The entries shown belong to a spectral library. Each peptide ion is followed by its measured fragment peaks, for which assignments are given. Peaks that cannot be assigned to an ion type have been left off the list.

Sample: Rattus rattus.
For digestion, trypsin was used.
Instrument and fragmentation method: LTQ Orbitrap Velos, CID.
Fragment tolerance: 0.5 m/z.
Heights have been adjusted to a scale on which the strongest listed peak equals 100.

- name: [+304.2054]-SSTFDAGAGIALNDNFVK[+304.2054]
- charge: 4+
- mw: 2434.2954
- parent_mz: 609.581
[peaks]
451.42[100](y1) 452.39[12](y1 isotope) 457.38[13](b6 2+) 485.87[18](b7 2+) 520.69[9](y6 2+) 550.13[75](b9 2+ or y2)
562.32[6](b3-H2O) 563.35[3](b3-H2O isotope) 577.56[38](y7 2+) 580.31[8](b3) 642.03[50](b11 2+) 669.57[14](y9 2+)
698.18[49](y10 2+) 727.42[4](b4) 762.21[21](y12 2+) 797.66[5](y13 2+) 842.58[6](b5) 870.16[8](b15 2+)
913.61[4](b6) 943.80[39](b16 2+) 970.56[8](b7) 971.54[3](b7 isotope) 1041.60[4](b8) 1098.59[22](b9)
1099.68[9](b9 isotope)
//
Chance of being right: 99%